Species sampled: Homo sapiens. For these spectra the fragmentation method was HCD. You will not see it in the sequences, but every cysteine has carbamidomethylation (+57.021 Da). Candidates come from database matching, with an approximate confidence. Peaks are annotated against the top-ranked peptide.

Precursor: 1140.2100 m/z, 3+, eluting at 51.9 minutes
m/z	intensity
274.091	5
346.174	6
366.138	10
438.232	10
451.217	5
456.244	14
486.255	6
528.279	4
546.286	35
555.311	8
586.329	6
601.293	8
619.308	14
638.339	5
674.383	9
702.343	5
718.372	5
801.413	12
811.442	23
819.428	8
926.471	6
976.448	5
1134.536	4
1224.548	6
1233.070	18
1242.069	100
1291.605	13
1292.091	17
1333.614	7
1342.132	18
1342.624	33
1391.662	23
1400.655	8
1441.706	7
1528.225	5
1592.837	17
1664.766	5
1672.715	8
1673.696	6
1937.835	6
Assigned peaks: {"b(3)-H2O": 346.174, "b(4)": 451.217, "y(5)-H2O": 528.279, "y(5)": 546.286, "b(6)-H2O": 619.308, "y(6)": 674.383, "b(7)-H2O": 718.372, "y(7)": 811.442, "b(8)-H2O": 819.428, "y(8)": 926.471, "prec-NH3 3+": 1134.536, "y(22)-H2O 2+": 1233.070, "y(22) 2+": 1242.069, "y(23) 2+": 1291.605, "y(24)-NH3 2+": 1333.614, "y(24) 2+": 1342.132, "y(24) 2+ iso1": 1342.624, "y(25) 2+": 1391.662, "y(12)": 1400.655, "y(28) 2+": 1528.225, "y(14)": 1664.766}
Candidates, best first:
1) YSLSSVVTVPSSNFGTQTYTCNVDHKPSNTK: good, 90%
Molecular formula: C147H228N40O52S; Calculated mass: 3417.6147 Da; Precursor mass error: -1.9 ppm; Matched intensity: 69%; Backbone bonds with an ion: 12 of 30; Taxon: Homo sapiens; Measured neutral mass: 3417.608 Da; Stretches of unproven order: Y1-L3, S5-V6, P10-Q17, T18-Y19, T20-V23, P27-K31